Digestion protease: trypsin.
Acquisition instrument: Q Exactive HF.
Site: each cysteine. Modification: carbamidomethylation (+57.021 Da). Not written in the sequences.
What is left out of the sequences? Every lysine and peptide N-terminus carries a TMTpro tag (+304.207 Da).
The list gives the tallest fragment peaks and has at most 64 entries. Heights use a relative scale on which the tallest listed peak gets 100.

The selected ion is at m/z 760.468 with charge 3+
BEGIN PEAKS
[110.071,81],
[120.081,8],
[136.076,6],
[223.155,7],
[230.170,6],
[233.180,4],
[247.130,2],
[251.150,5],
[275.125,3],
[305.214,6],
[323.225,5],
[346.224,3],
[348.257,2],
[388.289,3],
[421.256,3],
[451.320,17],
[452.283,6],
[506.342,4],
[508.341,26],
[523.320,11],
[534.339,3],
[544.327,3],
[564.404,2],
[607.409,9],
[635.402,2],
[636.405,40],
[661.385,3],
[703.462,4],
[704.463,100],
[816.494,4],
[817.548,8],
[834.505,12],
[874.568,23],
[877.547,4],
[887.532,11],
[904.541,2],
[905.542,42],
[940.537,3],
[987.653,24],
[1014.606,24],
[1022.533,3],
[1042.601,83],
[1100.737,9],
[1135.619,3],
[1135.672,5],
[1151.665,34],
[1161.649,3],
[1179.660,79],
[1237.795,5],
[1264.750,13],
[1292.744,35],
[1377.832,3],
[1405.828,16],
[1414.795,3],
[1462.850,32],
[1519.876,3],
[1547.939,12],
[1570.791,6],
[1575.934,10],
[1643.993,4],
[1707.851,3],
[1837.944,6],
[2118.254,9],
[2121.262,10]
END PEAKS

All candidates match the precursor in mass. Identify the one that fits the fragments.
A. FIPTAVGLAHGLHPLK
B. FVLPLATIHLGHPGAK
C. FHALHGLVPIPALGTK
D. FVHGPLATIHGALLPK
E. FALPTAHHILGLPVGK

E, i.e. FALPTAHHILGLPVGK. Matching b and y ions: 4 for A, 4 for B, 2 for C, 2 for D and 21 for E.

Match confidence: very strong, 99%
Explained peaks: 110.071 (imm. H), 120.081 (imm. F), 223.155 (internal HI-CO), 247.130 (internal HH-CO), 251.150 (internal HI), 275.125 (internal HH), 305.214 (whole tag), 421.256 (internal HILG), 451.320 (y1), 452.283 (b1), 508.341 (y2), 523.320 (b2), 607.409 (y3), 636.405 (b3), 704.463 (y4), 816.494 (b5-H2O), 817.548 (y5), 834.505 (b5), 874.568 (y6), 877.547 (a6), 887.532 (b6-H2O), 905.542 (b6), 987.653 (y7), 1014.606 (a7), 1042.601 (b7), 1100.737 (y8), 1151.665 (a8), 1161.649 (b8-H2O), 1179.660 (b8), 1237.795 (y9), 1264.750 (a9), 1292.744 (b9), 1377.832 (a10), 1405.828 (b10), 1462.850 (b11), 1547.939 (a12), 1575.934 (b12), 1643.993 (y13)